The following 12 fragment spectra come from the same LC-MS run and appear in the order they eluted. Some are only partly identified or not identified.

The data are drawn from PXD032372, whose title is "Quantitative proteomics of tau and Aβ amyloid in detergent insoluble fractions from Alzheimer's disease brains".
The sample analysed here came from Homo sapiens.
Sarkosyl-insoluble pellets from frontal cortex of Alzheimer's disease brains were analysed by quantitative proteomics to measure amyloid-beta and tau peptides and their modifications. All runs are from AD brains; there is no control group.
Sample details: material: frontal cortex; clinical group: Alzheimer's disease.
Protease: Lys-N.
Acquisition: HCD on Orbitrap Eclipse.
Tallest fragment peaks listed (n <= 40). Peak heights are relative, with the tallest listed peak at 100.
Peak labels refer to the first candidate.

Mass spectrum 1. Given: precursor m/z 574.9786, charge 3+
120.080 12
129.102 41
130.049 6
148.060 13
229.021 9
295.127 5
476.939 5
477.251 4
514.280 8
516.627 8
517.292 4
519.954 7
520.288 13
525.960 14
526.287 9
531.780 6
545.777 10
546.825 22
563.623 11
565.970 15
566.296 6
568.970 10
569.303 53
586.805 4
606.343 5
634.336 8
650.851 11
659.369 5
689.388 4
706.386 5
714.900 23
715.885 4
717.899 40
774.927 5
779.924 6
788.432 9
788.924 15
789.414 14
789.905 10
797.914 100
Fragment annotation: F immonium at 120.08; y1-H2O at 130.05; y1 at 148.06; y2 at 295.13; y8++ at 546.83; precursor-H2O+++ at 568.97; precursor-NH3+++ at 569.30; b11++ at 650.85; y11++ at 689.39; b12-NH3++ at 706.39; b12++ at 714.90; y12++ at 717.90; b13-NH3++ at 779.92; b13++ at 788.43; y13++ at 797.91
Candidate: KC[Carbamidomethyl]GGIDK[Trimethyl]RTIEKFE
Est. probability: 0.70
Alternative assignments: KC[Carbamidomethyl]GGIDKRTIEK[Trimethyl]FE (confidence 0.15)
Too few site-determining ions to place the modification firmly.

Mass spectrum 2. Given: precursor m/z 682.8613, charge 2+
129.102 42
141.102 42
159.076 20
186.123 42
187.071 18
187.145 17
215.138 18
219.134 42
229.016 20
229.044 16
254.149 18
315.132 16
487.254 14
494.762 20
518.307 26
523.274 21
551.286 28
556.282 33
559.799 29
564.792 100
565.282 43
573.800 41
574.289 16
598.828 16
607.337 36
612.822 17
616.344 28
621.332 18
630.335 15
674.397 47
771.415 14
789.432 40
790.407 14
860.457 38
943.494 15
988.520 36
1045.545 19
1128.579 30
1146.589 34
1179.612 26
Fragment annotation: int GT at 159.08; b1 at 186.12; int DA at 187.07; int TL-CO at 187.15; int TL at 215.14; y2 at 219.13; int DAQ at 315.13; y5-H2O at 487.25; b9++ at 494.76; b4 at 518.31; b10++ at 523.27; b11-H2O++ at 564.79; b11-NH3++ at 565.28; b11++ at 573.80; b12-H2O++ at 621.33; b12++ at 630.34; b6 at 674.40; b7-H2O at 771.42; b7 at 789.43; y8 at 790.41; b8 at 860.46; b9 at 988.52; b10 at 1045.55; b11-H2O at 1128.58; b11 at 1146.59; y12 at 1179.61
Candidate: [Carbamidomethyl]-KGFKGVDAQGTLS
Est. probability: 0.45
Alternative assignments: K[Carbamidomethyl]GFKGVDAQGTLS (confidence 0.15); KGFK[Carbamidomethyl]GVDAQGTLS (confidence 0.10)
Too few site-determining ions to place the modification firmly.

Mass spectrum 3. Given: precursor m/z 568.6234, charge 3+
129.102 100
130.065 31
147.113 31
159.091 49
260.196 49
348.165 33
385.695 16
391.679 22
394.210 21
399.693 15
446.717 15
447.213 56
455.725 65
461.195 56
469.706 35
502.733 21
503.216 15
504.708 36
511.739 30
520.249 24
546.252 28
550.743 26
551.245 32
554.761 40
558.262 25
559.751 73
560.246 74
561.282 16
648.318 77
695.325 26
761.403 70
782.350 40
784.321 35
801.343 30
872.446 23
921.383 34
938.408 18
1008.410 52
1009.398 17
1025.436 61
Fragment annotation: y1-H2O at 129.10; y1 at 147.11; W immonium at 159.09; y2 at 260.20; b6-NH3++ at 399.69; y5 at 561.28; y6 at 648.32; y7 at 761.40
Candidate: KEKN[Deamidated]QWQLSADDLK
Est. probability: 0.60
Alternative assignments: KEKNQ[Deamidated]WQLSADDLK (confidence 0.15); KEKNQWQ[Deamidated]LSADDLK (confidence 0.10)
Too few site-determining ions to place the modification firmly.

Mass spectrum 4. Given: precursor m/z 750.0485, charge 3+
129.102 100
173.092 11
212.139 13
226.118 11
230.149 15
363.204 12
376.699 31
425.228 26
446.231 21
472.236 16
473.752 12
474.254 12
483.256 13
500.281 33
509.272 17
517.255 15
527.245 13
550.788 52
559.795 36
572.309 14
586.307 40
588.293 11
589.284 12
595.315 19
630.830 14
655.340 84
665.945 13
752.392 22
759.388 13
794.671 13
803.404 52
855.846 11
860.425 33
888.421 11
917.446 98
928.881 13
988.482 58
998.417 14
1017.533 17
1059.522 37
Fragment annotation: int AT at 173.09; int PQ at 226.12; int PPPA at 363.20; b7++ at 376.70; b8++ at 425.23; y4 at 472.24; b9++ at 473.75; b9++ M+1 at 474.25; int PATAAA at 483.26; b10++ at 509.27; int PSQDV at 527.25; b11-H2O++ at 550.79; b11++ at 559.80; b12-H2O++ at 586.31; b12++ at 595.32; b13++ at 630.83; b6 at 655.34; b7 at 752.39; y7 at 803.40; y8 at 860.43; y9 at 917.45; y10 at 988.48; b10 at 1017.53; y11 at 1059.52
Candidate: KPSQDVPPPATAAAGGPPHPQLN[Deamidated]
Est. probability: 0.85
Alternative assignments: KPSQDVPPPATAAAGGPPHPQ[Deamidated]LN (confidence 0.10)
Too few site-determining ions to place the modification firmly.
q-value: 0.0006

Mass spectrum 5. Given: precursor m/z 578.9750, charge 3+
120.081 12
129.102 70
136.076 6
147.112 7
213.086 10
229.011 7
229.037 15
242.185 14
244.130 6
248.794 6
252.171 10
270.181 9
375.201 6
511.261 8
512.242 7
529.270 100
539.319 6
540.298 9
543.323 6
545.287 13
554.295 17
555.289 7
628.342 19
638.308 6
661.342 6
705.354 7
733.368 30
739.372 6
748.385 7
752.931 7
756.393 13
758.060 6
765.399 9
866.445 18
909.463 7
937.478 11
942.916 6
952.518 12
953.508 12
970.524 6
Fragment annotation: a1 at 129.10; y1 at 147.11; a2 at 242.19; y2-NH3 at 244.13; b2-H2O at 252.17; b2 at 270.18; y4 at 375.20; y6-NH3 at 512.24; y6 at 529.27; b10-H2O++ at 545.29; b10++ at 554.30; y7 at 628.34; y13++ at 661.34; y15++ at 733.37; b7-NH3 at 739.37; y8-NH3 at 748.39; b7 at 756.39; y8 at 765.40; y9 at 866.45; b9-H2O at 952.52; b9-NH3 at 953.51; b9 at 970.52
Candidate: [Formyl]-KIGSLDNITHVPGGGNK
Est. probability: 0.75

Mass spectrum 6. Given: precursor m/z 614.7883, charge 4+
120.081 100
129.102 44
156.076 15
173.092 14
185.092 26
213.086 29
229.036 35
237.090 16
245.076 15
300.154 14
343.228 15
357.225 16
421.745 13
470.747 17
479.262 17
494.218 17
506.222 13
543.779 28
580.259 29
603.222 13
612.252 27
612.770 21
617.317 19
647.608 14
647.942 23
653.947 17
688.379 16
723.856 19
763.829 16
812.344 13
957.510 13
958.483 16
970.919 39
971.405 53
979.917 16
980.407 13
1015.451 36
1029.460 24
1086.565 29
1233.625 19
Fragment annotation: F immonium at 120.08; y2-CH4SO at 173.09; y2 at 237.09; b6++ at 357.23; b7++ at 421.75; b8-NH3++ at 470.75; b8++ at 479.26; y9++ at 506.22; b9++ at 543.78; y11-CH4SO++ at 580.26; y5 at 603.22; y11++ at 612.25; b10++ at 617.32; b8 at 957.51; b9 at 1086.57; b10 at 1233.63
Candidate: KLRFPAEDEFPDLSAHNN[Deamidated]HM[Oxidation]A
Est. probability: 0.45
Alternative assignments: KLRFPAEDEFPDLSAHN[Deamidated]NHM[Oxidation]A (confidence 0.40)
Too few site-determining ions to place the modification firmly.

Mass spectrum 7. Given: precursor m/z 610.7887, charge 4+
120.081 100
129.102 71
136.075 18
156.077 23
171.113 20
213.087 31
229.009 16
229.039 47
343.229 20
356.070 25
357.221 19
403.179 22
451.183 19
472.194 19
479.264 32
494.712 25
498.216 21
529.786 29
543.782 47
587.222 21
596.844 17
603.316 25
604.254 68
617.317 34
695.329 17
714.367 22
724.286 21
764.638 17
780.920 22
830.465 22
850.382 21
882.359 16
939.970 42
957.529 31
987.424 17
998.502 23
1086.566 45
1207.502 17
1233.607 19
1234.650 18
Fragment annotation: F immonium at 120.08; int PD at 213.09; b6++ at 357.22; y11+++ at 403.18; y4 at 472.19; b8++ at 479.26; y9++ at 498.22; b9++ at 543.78; y5 at 587.22; y11++ at 604.25; b10++ at 617.32; y6 at 724.29; y8 at 882.36; b8 at 957.53; b9 at 1086.57; y11 at 1207.50; b10 at 1233.61
Candidate: KLRFPAEDEFPDLSAHN[Deamidated]NHMA
Est. probability: 0.70
Alternative assignments: KLRFPAEDEFPDLSAHNN[Deamidated]HMA (confidence 0.15)
Too few site-determining ions to place the modification firmly.

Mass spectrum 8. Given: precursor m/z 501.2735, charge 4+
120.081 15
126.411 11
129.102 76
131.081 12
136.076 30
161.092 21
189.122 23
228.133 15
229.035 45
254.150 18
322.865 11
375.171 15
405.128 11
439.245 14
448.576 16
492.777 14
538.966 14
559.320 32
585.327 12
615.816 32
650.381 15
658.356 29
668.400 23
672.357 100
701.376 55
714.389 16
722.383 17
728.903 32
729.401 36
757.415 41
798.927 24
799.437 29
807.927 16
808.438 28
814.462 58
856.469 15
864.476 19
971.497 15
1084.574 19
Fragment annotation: y2 at 161.09; int LN at 228.13; b3 at 375.17; b12+++ at 448.58; b15+++ at 538.97; b11++ at 615.82; b12++ at 672.36; b13++ at 728.90; b13++ M+1 at 729.40; b14++ at 757.42; b15-H2O++ at 798.93; b15-NH3++ at 799.44; b15++ at 807.93; y16++ at 814.46; b16++ at 864.48; b10-NH3 at 1084.57
Candidate: KMN[Deamidated]GRKQSLGELIGTLNAA
Est. probability: 0.85
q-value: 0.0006

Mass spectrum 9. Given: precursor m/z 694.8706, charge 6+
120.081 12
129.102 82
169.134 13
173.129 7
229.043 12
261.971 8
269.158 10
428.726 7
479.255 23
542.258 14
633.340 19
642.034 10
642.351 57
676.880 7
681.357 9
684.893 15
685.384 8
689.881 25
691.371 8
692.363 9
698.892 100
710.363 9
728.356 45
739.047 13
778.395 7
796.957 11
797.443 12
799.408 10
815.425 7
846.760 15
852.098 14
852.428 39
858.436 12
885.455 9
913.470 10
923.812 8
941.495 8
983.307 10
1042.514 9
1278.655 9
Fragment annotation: F immonium at 120.08; b3-H2O++ at 169.13; y2 at 269.16; y8++ at 428.73; y9++ at 479.26; y5 at 542.26; b11-H2O++ at 633.34; b11++ at 642.35; b12-H2O++ at 689.88; b12++ at 698.89; y7 at 728.36; b14++ at 796.96; b7 at 799.41; y22+++ at 815.43; b8 at 913.47; y17++ at 941.50
Candidate: KLLEGEENRITIPVQTFSNLQIRET[Dehydrated]SLDTKSVSEGHL
Est. probability: 0.10
Alternative assignments: KLLEGEENRITIPVQTFSNLQIRETS[Dehydrated]LDTKSVSEGHL (confidence 0.10); KLLEGEENRITIPVQTFSNLQIRE[Dehydrated]TSLDTKSVSEGHL (confidence 0.10)
Too few site-determining ions to place the modification firmly.

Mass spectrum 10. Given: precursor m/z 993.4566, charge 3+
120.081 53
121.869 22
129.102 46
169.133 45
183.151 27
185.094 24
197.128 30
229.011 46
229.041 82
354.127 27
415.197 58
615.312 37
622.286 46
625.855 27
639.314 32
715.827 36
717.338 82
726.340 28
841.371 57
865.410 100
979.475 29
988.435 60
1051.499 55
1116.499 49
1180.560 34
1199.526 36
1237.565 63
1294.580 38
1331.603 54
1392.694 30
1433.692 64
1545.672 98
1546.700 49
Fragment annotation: F immonium at 120.08; int PV-CO at 169.13; int PV at 197.13; y4 at 415.20; y6 at 615.31; b6-NH3 at 622.29; b6 at 639.31; b13++ at 715.83; y14++ at 717.34; b7 at 726.34; b8 at 841.37; y8 at 865.41; b9 at 988.44; y10 at 1051.50; b10 at 1116.50; y11 at 1180.56; b11-H2O at 1199.53; y12 at 1237.57; b12 at 1331.60; y14 at 1433.69; b14 at 1545.67
Candidate: KN[Ammonia-loss]GNELSDFQTNVDPVGESVSYSIHSTA
Est. probability: 0.35
Alternative assignments: KNGN[Ammonia-loss]ELSDFQTNVDPVGESVSYSIHSTA (confidence 0.35)
Too few site-determining ions to place the modification firmly.

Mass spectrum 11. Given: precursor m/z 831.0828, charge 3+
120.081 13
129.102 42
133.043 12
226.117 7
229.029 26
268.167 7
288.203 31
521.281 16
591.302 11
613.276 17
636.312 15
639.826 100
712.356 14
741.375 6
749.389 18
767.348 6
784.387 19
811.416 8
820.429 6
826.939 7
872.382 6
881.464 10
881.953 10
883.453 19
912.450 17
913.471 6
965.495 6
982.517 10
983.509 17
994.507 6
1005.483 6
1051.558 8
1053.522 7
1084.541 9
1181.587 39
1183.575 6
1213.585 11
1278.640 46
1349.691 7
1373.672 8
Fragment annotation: none made
Candidate: no confident match

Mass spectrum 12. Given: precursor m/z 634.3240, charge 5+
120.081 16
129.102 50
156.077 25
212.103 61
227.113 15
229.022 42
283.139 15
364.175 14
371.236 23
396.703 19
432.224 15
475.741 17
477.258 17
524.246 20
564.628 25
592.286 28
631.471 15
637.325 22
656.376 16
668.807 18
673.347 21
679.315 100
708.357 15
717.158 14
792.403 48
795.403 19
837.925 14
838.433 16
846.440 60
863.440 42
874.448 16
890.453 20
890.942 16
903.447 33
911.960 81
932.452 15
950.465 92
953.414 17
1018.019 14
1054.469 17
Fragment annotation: y1 at 156.08; int PN at 212.10; y2 at 227.11; int PNA at 283.14; y3 at 364.18; y7++ at 396.70; y8++ at 432.22; y9++ at 475.74; y4 at 477.26; b16+++ at 564.63; y5 at 592.29; b6 at 656.38; y13++ at 673.35; y6 at 679.32; y7 at 792.40; b16-NH3++ at 837.93; b16-NH3++ M+1 at 838.43; b16++ at 846.44; y8 at 863.44; b17-NH3++ at 903.45; b17++ at 911.96; y9-H2O at 932.45; y9 at 950.47
Candidate: [Carbamyl]-KKVADALTNAVAHVDDMPNALSALSDLHAH
Est. probability: 0.30
Alternative assignments: KK[Carbamyl]VADALTNAVAHVDDMPNALSALSDLHAH (confidence 0.05)
Too few site-determining ions to place the modification firmly.